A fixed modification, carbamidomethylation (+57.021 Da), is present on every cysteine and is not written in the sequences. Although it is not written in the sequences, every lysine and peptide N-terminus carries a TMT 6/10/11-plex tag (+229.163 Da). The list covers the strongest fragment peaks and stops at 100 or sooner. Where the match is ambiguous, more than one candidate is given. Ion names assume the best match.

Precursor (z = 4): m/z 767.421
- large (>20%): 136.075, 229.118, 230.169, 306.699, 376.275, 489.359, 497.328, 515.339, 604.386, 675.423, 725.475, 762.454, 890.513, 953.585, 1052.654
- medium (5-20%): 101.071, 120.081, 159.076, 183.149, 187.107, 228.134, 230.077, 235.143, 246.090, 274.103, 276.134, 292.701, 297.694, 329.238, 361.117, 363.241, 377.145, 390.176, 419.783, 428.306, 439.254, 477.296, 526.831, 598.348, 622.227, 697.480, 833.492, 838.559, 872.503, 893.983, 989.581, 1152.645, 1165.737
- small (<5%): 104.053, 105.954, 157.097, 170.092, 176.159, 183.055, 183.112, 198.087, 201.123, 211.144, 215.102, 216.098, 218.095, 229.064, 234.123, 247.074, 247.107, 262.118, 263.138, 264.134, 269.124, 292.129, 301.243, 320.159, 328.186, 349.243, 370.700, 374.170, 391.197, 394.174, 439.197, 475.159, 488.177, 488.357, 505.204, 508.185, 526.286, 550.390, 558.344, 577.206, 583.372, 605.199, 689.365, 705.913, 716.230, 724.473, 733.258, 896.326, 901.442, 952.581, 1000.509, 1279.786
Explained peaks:
* 376.275 = y1 +K
* 489.359 = y2 +L
* 604.386 = y3 +D
* 675.423 = y4 +A
* 762.454 = y5 +S
* 833.492 = y6 +A
* 890.513 = y7 +G
* 989.581 = y8 +V
* 1152.645 = y9 +Y
* 329.238 = b1 +V
* 428.306 = b2 +V
* 515.339 = b3 +S
* 725.475 = b5 +PI
* 838.559 = b6 +I
* 953.585 = b7 +D
* 1052.654 = b8 +V
* 1165.737 = b9 +I
* 1279.786 = b10 +N
* 872.503 = y7-H2O
* 497.328 = b3-H2O
* 301.243 = a1
* 697.480 = a5
* 157.097 = internal-VG
* 159.076 = internal-AS
* 183.149 = internal-PI-CO
* 187.107 = internal-VS
* 198.087 = internal-GAS-H2O
* 201.123 = internal-ID-CO
* 211.144 = internal-PI
* 215.102 = internal-DV
* 216.098 = internal-GAS
* 218.095 = internal-NM-CO
* 228.134 = internal-IN
* 229.118 = internal-ID
* 230.077 = internal-DN
* 234.123 = internal-NF-CO
* 235.143 = internal-YV-CO
* 246.090 = internal-NM
* 247.074 = internal-MD
* 262.118 = internal-NF
* 263.138 = internal-YV
* 264.134 = internal-QY-CO
* 274.103 = internal-SAD
* 276.134 = internal-FQ
* 292.129 = internal-QY
* 320.159 = internal-YVG
* 328.186 = internal-IDV
* 361.117 = internal-NMD
* 377.145 = internal-DNF
* 390.176 = internal-NFQ
* 391.197 = internal-QYV
* 439.197 = internal-FQY
* 439.254 = internal-PIID
* 475.159 = internal-NMDN
* 505.204 = internal-DNFQ
* 508.185 = internal-MDNF
* 101.071 = Q immonium
* 104.053 = M immonium
* 120.081 = F immonium
* 136.075 = Y immonium
* 230.169 = cleaved tag
Match: VVSPIIDVINMDNFQYVGASADLK
Confidence: secure
Could also be: nothing close
Chemical formula: C133[13C]8H226N30[15N]2O41S; Monoisotopic mass: 3065.6513 Da; Source protein: Polypeptide N-acetylgalactosaminyltransferase 2 (GALNT2, Q10471)

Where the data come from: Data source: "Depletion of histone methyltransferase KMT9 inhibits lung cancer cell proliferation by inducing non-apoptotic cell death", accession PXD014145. The sample is from Homo sapiens. The study asks what the histone methyltransferase KMT9 does in lung cancer cells. A549 lung adenocarcinoma cells were transfected with control siRNA or siRNA against KMT9alpha (4 replicates each), and proteomes were compared by TMT multiplexing alongside RNA-Seq and functional assays. Recorded for this sample: strain: A549; material: cells; time: 3 days after transfection; medium: DMEM with 10% fetal calf serum; mixed conditions: siControl and siKMT9alpha knock-down, 4 replicates each. The protein sample was treated with trypsin for digestion. Spectra were recorded on Q Exactive using HCD fragmentation.